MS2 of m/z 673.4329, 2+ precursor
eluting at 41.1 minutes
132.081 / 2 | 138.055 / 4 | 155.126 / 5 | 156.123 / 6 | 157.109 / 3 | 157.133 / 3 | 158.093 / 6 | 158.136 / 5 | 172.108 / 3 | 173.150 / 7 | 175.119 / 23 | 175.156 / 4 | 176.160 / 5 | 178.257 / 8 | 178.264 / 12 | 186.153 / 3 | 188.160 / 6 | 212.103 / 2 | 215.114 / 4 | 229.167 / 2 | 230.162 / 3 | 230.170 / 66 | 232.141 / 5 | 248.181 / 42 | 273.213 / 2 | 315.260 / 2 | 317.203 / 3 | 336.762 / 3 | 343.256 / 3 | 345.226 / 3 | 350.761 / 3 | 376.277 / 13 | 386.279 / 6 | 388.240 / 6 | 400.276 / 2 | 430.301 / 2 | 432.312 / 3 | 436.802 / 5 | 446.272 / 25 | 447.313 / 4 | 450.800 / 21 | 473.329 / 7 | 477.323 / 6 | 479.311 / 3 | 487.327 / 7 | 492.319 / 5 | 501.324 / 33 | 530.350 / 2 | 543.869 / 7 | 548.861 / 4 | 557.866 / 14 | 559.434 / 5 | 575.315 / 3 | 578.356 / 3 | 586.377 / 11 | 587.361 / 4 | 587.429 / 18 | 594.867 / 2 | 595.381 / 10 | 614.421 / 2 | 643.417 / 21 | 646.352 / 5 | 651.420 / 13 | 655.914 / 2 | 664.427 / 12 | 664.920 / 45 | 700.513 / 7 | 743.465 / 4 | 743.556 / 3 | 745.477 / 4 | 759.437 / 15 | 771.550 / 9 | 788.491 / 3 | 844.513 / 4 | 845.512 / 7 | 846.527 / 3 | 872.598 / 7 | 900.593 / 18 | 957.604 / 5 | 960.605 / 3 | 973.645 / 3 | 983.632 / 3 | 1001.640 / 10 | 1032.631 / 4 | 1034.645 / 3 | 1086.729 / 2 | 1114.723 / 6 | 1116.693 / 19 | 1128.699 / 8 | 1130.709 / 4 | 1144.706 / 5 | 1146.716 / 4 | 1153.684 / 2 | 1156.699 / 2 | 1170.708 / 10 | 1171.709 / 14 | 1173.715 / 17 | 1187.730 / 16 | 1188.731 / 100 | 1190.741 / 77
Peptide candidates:
  (tmt)-K(tmt)LAETLGR, confident, 99%
PTMs: a TMT 6/10/11-plex tag on the N-terminus and a TMT 6/10/11-plex tag on K1 | Elemental formula: C54[13C]8H110N14[15N]2O16 | Calculated monoisotopic mass: 1344.8495 Da | Matched intensity: 40% | Cleavages seen: 7 of 7 | Source protein: LIM and senescent cell antigen-like-containing domain protein (I79_010647, G3HJ13) | Protein positions: 317-324 | Protein's organism: Cricetulus griseus | Measured neutral mass: 1344.851 Da
Identified fragments:
157.109  y1-H2O
158.093  y1-NH3
175.119  y1
215.114  y2-NH3
230.170  tag ion
232.141  y2
345.226  y3
446.272  y4
450.800  b4++
492.319  b5-H2O++
501.324  b5++
548.861  b6-H2O++
557.866  b6++
559.434  a1
575.315  y5
586.377  b7++
587.429  b1
646.352  y6
664.427  p-H2O++
664.920  p-NH3++
700.513  b2
743.556  a3
759.437  y7
771.550  b3
872.598  a4
900.593  b4
973.645  a5
983.632  b5-H2O
1001.640  b5
1086.729  a6
1114.723  b6

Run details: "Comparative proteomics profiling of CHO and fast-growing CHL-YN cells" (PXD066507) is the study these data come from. Organism of origin: Cricetulus griseus. The sample: tmt channels: CHO-K1-IgG cells, CHL-YN-IgG cells, lung tissue (triplicates); fraction: 24. The proteins underwent trypsin digestion. Fragmentation by HCD; spectra measured on Orbitrap Fusion Lumos.